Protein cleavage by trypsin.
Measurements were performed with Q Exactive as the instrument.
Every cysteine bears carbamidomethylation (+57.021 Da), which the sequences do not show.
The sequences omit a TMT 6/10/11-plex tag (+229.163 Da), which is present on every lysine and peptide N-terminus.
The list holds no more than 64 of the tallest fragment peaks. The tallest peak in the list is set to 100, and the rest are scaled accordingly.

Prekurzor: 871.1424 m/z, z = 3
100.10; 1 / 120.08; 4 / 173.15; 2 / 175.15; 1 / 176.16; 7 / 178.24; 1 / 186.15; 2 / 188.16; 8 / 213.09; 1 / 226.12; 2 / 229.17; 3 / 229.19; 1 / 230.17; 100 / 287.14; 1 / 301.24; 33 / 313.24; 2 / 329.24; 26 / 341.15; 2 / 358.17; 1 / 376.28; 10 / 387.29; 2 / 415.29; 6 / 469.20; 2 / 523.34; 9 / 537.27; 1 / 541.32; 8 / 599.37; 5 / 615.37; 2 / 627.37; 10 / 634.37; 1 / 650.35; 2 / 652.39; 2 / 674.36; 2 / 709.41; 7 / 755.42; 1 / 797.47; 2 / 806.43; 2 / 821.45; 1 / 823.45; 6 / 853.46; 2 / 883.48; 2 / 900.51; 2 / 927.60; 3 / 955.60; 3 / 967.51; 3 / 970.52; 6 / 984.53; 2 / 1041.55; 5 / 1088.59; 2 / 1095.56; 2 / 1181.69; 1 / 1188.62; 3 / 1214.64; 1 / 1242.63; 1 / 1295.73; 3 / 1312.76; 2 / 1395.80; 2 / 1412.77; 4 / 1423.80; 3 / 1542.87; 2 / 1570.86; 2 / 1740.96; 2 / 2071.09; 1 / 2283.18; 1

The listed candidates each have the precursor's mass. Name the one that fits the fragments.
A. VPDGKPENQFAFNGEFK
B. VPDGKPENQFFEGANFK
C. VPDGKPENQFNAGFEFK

A; VPDGKPENQFAFNGEFK. Matching the b and y ions to the spectrum gives 18 for A, 13 for B and 14 for C.

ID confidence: 99%
Assigned peaks:
120.08,Imm-F
213.09,internal-PD
230.17,cleaved tag
301.24,a1
329.24,b1
341.15,internal-PEN
376.28,y1
387.29,internal-GK-CO
415.29,internal-GK
469.20,internal-PENQ
523.34,y2
541.32,b3
627.37,internal-PDGK
634.37,y3-H2O
652.39,y3
709.41,y4
806.43,y5-NH3
821.45,b11++
823.45,y5
853.46,internal-PDGKPE
927.60,a5
955.60,b5
970.52,y6
1041.55,y7
1181.69,b7
1188.62,y8
1295.73,b8
1395.80,a9
1423.80,b9
1542.87,a10
1570.86,b10
2071.09,y14
2283.18,y16